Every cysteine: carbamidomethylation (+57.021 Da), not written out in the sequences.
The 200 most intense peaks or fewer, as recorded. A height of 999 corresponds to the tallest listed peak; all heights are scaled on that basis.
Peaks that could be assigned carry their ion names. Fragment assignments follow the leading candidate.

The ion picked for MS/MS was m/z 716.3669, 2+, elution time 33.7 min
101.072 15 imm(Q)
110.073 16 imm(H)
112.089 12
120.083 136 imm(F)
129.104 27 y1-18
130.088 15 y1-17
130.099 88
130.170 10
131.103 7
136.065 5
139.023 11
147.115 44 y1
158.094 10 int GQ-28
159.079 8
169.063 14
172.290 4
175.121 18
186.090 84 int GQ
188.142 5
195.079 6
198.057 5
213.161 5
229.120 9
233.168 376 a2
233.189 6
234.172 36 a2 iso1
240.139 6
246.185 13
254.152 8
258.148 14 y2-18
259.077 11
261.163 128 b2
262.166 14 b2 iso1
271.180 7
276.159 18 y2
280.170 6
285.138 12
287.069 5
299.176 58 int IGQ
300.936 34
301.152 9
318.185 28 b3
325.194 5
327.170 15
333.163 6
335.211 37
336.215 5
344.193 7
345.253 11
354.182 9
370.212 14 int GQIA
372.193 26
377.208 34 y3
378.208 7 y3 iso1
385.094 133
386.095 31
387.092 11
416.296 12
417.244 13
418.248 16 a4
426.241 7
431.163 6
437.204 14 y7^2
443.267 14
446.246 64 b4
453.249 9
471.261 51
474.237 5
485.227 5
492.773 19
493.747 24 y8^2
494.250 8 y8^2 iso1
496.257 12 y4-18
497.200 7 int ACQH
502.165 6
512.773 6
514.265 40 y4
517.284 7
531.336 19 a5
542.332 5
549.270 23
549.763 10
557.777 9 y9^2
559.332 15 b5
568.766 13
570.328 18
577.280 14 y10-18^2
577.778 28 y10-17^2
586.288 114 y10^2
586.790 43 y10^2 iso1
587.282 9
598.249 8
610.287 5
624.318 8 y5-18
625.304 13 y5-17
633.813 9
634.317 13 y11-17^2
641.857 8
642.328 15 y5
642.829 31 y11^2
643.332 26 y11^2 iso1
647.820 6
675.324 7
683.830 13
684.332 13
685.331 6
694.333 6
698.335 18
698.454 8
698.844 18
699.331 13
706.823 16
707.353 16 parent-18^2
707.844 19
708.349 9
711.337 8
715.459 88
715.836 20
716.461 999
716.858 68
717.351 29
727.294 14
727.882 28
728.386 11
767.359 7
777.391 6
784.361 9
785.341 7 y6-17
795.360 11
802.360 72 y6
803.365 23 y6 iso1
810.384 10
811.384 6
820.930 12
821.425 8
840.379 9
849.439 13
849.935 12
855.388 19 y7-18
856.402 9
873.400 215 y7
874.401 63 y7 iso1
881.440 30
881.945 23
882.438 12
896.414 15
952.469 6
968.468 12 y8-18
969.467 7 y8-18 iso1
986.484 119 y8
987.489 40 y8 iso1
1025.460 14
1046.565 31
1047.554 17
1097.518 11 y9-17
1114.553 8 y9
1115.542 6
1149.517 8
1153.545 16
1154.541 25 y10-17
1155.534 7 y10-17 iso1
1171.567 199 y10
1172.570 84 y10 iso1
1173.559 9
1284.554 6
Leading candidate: FIGQIACQHTEK
Posterior probability: 99%
Modified residues: only the fixed ones | Elemental formula: C62H98N18O19S | Precursor mass error: +15.1 ppm | Taxon: Carnobacterium maltaromaticum | Precursor neutral mass: 1430.719 Da

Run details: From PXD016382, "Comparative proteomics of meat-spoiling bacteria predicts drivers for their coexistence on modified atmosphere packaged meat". The sample: material: bacterial cells; medium: meat simulation medium; time: exponential growth phase. The peptides come from proteins digested with trypsin. For these measurements the instrument was Q Exactive HF-X and fragmentation was done by HCD.